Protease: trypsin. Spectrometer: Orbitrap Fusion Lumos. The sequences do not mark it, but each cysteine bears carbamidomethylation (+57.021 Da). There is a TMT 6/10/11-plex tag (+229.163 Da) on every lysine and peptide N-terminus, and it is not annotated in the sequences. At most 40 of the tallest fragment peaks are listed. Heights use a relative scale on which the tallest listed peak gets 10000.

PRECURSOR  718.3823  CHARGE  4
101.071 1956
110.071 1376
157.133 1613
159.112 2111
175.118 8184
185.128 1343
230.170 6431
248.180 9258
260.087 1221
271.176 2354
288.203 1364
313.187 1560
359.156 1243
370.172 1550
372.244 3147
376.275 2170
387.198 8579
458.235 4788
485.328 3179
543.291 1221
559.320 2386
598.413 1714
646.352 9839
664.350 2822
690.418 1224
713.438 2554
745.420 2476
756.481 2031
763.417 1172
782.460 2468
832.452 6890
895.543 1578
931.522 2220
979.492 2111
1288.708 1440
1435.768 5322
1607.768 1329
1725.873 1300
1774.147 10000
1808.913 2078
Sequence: IAQFNVVSEAHNEGTIVSVSDGVIR - 90%
Monoisotopic mass: 2869.5137 Da; Bond coverage: 9 of 24; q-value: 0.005; Observed mass: 2869.500 Da; Stretches of unproven order: I1-A10, H11-G14, T15-I16, D21-V23
What each peak is:
y_1 175.118
y_2 288.203
y_5 559.320
y_6 646.352
y_7 745.420
y_8 832.452
y_9 931.522
b_10 1288.708
b_14 1725.873
y_2-NH3 271.176
b_15-H2O 1808.913
parent(2+) 1435.768
int. SDG 260.087
int. NVV 313.187
int. VSDG 359.156
imm. Q 101.071
imm. H 110.071
tag ion 230.170